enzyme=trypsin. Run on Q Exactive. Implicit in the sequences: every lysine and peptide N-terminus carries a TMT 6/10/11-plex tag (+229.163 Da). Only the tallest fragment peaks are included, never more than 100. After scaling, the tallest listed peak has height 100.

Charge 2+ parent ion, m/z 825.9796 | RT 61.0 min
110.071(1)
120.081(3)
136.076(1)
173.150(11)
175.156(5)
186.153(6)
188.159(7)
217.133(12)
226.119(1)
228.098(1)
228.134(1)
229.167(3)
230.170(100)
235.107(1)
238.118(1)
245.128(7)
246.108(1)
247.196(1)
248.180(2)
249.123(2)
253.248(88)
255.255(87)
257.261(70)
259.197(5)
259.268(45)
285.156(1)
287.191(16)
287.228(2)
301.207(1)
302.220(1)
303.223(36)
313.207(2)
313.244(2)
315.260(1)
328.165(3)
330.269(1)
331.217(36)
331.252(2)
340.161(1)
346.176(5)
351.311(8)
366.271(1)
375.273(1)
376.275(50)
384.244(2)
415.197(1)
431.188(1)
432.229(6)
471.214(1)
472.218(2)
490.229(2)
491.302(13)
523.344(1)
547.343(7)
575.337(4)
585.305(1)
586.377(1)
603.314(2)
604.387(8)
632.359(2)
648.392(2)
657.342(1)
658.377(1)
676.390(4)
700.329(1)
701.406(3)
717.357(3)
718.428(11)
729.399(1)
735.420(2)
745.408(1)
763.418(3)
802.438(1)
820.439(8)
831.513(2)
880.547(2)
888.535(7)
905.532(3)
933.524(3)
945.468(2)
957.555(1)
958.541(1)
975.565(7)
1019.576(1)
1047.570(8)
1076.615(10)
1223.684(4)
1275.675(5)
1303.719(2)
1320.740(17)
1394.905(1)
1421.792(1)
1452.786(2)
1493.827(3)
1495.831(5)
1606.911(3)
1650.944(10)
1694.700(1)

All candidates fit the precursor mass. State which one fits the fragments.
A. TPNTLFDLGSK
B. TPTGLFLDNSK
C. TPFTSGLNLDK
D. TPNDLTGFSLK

C, i.e. TPFTSGLNLDK.

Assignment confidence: 0.99
Fragment ions: {"376.28": "y1", "491.30": "y2", "604.39": "y3", "718.43": "y4", "831.51": "y5", "888.54": "y6", "975.57": "y7", "1076.62": "y8", "1223.68": "y9", "1320.74": "y10", "331.22": "b1", "575.34": "b3", "676.39": "b4", "763.42": "b5", "820.44": "b6", "933.52": "b7", "1047.57": "b8", "1275.68": "b10", "586.38": "y3-H2O", "701.41": "y4-NH3", "957.56": "y7-H2O", "958.54": "y7-NH3", "1303.72": "y10-NH3", "658.38": "b4-H2O", "745.41": "b5-H2O", "303.22": "a1", "547.34": "a3", "648.39": "a4", "735.42": "a5", "905.53": "a7", "1019.58": "a8", "1650.94": "prec", "228.10": "internal TSG-H2O", "246.11": "internal TSG", "285.16": "internal GLN", "328.17": "internal PFT-H2O", "346.18": "internal PFT", "490.23": "internal PFTSG", "603.31": "internal PFTSGL", "120.08": "immonium F", "230.17": "whole tag"}